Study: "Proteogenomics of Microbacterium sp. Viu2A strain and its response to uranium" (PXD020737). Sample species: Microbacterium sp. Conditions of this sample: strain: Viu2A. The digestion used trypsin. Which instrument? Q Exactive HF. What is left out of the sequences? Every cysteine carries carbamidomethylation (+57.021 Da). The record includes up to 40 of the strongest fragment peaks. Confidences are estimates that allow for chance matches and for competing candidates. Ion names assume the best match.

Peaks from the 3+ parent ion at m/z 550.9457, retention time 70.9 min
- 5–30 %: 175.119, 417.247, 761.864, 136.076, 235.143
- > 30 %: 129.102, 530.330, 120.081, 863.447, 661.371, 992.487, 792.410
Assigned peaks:
y1: 175.12
y3: 417.25
y4: 530.33
y5: 661.37
y13 2+: 761.86
y6: 792.41
y7: 863.45
y8: 992.49
ID: KSDAEKEAMMLLER - high
Chemical formula: C68H119N19O24S2
Explained intensity: 65%
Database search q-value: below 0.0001